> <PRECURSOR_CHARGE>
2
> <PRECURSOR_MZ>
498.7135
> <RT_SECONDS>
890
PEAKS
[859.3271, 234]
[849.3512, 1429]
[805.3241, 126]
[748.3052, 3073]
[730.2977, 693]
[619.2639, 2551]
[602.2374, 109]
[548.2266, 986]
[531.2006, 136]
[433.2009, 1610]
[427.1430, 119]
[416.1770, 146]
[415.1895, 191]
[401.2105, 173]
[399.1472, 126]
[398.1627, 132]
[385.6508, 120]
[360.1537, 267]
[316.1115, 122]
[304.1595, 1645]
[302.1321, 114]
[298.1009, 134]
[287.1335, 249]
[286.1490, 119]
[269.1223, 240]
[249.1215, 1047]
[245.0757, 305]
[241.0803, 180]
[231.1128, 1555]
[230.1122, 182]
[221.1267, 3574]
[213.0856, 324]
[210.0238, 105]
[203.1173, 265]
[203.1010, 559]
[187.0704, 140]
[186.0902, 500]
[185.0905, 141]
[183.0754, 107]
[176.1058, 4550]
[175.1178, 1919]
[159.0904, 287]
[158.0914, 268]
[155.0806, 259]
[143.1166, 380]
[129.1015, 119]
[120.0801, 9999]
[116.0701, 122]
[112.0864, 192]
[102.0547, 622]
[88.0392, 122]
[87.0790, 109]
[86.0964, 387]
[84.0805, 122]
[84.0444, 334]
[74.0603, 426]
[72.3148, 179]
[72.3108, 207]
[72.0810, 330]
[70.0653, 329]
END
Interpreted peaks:
  120.0801 imm F
  221.1267 a2
  748.3052 y6
  619.2639 y5
  175.1178 y1
  304.1595 y2
  433.2009 y3
  231.1128 b2-H2O
  849.3512 y7
  249.1215 b2
  548.2266 y4
  730.2977 y6-H2O
  102.0547 imm E
  74.0603 imm T
  84.0444 imm E-H2O
  245.0757 internal DE
  158.0914 y1-NH3
  360.1537 b3-H2O
  287.1335 y2-NH3
  112.0864 imm R-NH3
  415.1895 y3-H2O
  416.1770 y3-NH3
  187.0704 internal AD
  531.2006 y4-NH3
  298.1009 internal EAD-H2O
  316.1115 internal EAD
  88.0392 imm D
  286.1490 y2-H2O
  302.1321 internal TEA
  602.2374 y5-NH3
Proposed peptide: FTEADEER, 0.99
Molecular formula: C41H61N11O18 | Precursor error: -7.2 ppm | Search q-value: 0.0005 | Protein: Peptidase M48 domain-containing protein (NITMOv2_1069, A0A0K2G986) | Protein's organism: Nitrospira moscoviensis

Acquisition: The sample analysed here came from Nitrospira moscoviensis. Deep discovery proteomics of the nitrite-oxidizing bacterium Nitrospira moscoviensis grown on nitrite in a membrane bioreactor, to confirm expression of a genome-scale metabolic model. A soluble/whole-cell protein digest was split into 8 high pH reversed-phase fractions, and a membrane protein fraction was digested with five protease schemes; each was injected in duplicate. Conditions of this sample: run type: fraction series; strain: M-1; genome: NZ_CP011801.1; material: cells; medium: NOB mineral salts medium with nitrite; setting: membrane bioreactor, steady state; extract: soluble protein fraction, high pH reversed-phase fractionated; fraction: high pH fraction 1. Protease for the digest: trypsin. Spectra were acquired on Q Exactive.